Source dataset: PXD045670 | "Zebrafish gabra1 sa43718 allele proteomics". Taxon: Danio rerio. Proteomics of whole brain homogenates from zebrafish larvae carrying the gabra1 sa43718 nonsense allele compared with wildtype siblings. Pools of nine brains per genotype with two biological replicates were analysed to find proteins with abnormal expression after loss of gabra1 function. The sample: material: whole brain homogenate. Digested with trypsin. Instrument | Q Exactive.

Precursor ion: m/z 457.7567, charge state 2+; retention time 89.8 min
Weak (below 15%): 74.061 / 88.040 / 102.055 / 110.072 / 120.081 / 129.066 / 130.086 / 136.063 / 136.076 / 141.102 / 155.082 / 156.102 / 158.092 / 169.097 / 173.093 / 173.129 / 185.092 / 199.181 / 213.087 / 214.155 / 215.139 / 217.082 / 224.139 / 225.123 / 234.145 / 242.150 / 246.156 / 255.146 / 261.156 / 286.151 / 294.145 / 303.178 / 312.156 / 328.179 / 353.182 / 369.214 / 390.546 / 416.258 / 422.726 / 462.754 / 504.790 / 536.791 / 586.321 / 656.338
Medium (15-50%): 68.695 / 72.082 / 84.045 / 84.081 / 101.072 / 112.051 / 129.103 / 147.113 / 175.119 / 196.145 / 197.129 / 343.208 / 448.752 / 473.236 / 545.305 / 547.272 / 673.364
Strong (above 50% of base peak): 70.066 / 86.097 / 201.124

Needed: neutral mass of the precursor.
913.499 Da, i.e. (m/z − 1.00728) × 2.

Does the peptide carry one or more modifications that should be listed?
Nope.

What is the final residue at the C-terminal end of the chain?
Arginine, symbol R.

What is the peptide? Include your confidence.
QLQELQR
Chance of being right: 0.99
Alternative assignments: n/a

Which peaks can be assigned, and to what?
y1 +R	175.119
y2 +Q	303.178
y3 +L	416.258
y4 +E	545.305
y5 +Q	673.364
b2 +QL	242.150
y1-NH3	158.092
y2-NH3	286.151
y5-NH3	656.338
y5-H2O++	328.179
b2-H2O	224.139
b2-NH3	225.123
b3-NH3	353.182
a1	101.072
a2	214.155
parent-H2O++	448.752
Imm-E-H2O	84.045
Imm-L/I	86.097
Imm-E	102.055

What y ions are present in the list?
y1, y2, y3, y4 and y5.

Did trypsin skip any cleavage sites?
Zero.

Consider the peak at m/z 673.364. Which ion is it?
The ion observed at m/z 673.364 is y5. It represents the last 5 residues (QELQR), charge 1+.

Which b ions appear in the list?
b2.